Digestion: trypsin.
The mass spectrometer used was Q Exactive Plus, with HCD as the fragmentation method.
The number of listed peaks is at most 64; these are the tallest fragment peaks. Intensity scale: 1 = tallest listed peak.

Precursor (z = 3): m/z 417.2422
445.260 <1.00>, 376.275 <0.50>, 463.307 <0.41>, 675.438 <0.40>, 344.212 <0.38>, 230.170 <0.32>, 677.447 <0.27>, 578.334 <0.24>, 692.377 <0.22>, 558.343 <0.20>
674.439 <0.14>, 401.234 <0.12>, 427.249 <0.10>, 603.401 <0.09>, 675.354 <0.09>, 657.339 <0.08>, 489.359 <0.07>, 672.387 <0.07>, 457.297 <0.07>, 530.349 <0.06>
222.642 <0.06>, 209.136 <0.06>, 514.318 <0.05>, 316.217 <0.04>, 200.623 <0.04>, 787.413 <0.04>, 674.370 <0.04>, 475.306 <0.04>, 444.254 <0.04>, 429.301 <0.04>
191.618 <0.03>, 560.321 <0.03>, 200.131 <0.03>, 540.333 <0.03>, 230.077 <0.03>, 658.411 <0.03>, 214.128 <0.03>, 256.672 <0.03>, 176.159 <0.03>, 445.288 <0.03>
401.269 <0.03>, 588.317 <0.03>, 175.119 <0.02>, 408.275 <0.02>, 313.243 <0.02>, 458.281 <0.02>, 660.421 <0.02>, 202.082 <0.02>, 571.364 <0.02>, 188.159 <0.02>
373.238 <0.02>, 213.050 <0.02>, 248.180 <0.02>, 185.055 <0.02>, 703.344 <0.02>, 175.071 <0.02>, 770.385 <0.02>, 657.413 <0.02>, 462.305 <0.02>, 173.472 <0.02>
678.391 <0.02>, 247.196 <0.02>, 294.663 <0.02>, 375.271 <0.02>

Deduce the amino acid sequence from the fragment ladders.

At charge 3+, a precursor m/z of 417.2422 gives a neutral mass of 1248.705 Da.

y ions: C-terminus first, starting mass water plus a proton (19.018):
y1 376.275: +357.257 = K(+229.16)
y2 463.307: +87.032 = S
y3 578.334: +115.027 = D
y4 692.377: +114.043 = N
Gap between the last y ion and the whole peptide (MH+): 557.34 = a gap, left open

b series, N-terminal residue first, counted from a proton (1.007):
b1 344.212: +343.205 = N with the terminal +229.16
b2 445.260: +101.048 = T
b3 558.343: +113.083 = L/I
b4 672.387: +114.044 = N
b5 787.413: +115.026 = D
Mass difference, last b ion to MH+ minus H2O: 444.29 = a mass that would fit K(+229.16) + S

Result: (tmt)-NTLNDSK(tmt), 1248.708 Da (calculated). These steps cannot tell L from I.

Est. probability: 99%
Fragment annotation:
202.082	internal ND-CO
230.077	internal ND
230.170	tag ion
316.217	a_1
344.212	b_1
376.275	y_1
427.249	b_2-H2O
445.260	b_2
463.307	y_2
530.349	a_3
540.333	b_3-H2O
558.343	b_3
560.321	y_3-H2O
578.334	y_3
672.387	b_4
674.370	y_4-H2O
675.354	y_4-NH3
692.377	y_4
770.385	b_5-NH3
787.413	b_5